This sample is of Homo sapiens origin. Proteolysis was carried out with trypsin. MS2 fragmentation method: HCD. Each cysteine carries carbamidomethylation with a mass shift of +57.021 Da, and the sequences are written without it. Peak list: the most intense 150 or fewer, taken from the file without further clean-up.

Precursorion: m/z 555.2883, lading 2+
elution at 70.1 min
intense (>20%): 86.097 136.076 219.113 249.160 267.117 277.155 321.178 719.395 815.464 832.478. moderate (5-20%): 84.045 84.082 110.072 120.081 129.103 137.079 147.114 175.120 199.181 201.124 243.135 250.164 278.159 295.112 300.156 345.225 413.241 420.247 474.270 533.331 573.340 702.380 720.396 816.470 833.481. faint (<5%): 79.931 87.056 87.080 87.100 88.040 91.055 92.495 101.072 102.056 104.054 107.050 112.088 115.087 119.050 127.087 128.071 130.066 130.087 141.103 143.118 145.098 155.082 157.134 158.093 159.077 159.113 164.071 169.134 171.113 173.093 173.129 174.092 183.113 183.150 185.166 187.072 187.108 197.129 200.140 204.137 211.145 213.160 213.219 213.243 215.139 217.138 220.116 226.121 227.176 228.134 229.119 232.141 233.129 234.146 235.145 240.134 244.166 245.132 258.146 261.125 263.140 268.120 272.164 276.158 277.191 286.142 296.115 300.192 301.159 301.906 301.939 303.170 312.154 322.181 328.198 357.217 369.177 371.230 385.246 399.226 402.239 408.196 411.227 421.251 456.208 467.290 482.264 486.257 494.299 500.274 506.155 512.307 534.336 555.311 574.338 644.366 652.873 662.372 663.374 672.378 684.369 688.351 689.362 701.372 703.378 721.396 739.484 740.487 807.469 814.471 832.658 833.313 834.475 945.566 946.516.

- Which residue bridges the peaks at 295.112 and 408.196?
  The gap is 113.084, which matches leucine or isoleucine (L/I), residue mass 113.084.

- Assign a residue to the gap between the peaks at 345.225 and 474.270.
  Here the gap is 129.045, a match for glutamate (E) with its residue mass of 129.043.

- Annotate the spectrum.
  E-H2O immonium (84.05), L/I immonium (86.10), L/I immonium isotope (87.10), E immonium (102.06), M immonium (104.05), R-NH3 immonium (112.09), Y immonium (136.08), Y immonium isotope (137.08), y1-NH3 (158.09), y1 (175.12), y2 (232.14), a2 (267.12), a2 isotope (268.12), b2 (295.11), b2 isotope (296.12), EIG internal (300.16), EIG internal isotope (301.16), y3-NH3 (328.20), y3 (345.23), y7-H2O++ (399.23), b3 (408.20), y4 (474.27), y5 (573.34), y5 isotope (574.34), y6-H2O (684.37), y6 (702.38), y6 isotope (703.38), y7 (815.46), y7 isotope (816.47), y8 (946.52)

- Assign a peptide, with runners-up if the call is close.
  YMLEVEIGR
Chance of being right: 99%
Lower-ranked matches: none
Probably co-isolated: YLIGELVSSK (2+), giving y1 (147.11), y2 (234.15), b2 (277.16), y3 (321.18), y4 (420.25), y5 (533.33), y6 (662.37), y7 (719.40), y8 (832.48), y9 (945.57)